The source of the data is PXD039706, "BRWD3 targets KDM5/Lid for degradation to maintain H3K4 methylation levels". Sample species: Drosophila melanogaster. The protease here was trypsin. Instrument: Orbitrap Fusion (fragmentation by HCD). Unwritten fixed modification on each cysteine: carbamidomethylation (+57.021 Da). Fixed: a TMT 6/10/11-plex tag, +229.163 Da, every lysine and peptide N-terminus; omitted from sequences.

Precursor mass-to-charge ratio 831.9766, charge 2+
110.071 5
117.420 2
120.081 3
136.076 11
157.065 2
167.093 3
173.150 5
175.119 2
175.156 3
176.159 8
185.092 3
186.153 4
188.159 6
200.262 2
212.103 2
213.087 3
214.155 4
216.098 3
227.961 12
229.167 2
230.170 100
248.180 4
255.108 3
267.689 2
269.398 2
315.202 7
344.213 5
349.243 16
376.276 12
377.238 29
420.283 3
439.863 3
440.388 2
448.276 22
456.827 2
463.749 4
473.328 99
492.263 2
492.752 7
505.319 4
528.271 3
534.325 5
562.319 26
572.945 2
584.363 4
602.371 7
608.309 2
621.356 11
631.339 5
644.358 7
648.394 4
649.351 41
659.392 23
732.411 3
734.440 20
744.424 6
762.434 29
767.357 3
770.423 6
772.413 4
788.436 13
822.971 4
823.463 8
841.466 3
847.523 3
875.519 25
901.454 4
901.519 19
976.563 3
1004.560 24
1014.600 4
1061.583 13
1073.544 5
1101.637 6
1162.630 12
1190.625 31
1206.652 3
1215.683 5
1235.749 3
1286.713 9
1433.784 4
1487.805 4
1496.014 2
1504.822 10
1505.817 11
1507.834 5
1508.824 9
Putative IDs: {"FANSILEGEPK": 0.99}
Calculated mass: 1661.9394 Da; Precursor mass error: -0.5 ppm; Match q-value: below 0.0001; Source protein: Karst, isoform E (kst, A8JNJ6); Protein's organism: Drosophila melanogaster; Measured neutral mass: 1661.939 Da
Ions assigned: 230.170 = intact tag, 473.328 = y2, 649.351 = b4, 1190.625 = b9, 762.434 = b5, 377.238 = b1, 562.319 = b3, 875.519 = b6, 1004.560 = b7, 659.392 = y4, 448.276 = b2, 734.440 = a5, 901.519 = y6, 349.243 = a1, 788.436 = y5, 1061.583 = b8, 1162.630 = a9, 376.276 = y1, 621.356 = a4, 1286.713 = y10, 823.463 = p-NH3++, 602.371 = y3, 1101.637 = y8, 744.424 = b5-H2O, 770.423 = y5-H2O, 534.325 = a3, 631.339 = b4-H2O, 1215.683 = y9, 584.363 = y3-H2O, 822.971 = p-H2O++, 1014.600 = y7, 120.081 = imm. F, 420.283 = a2, 976.563 = a7, 847.523 = a6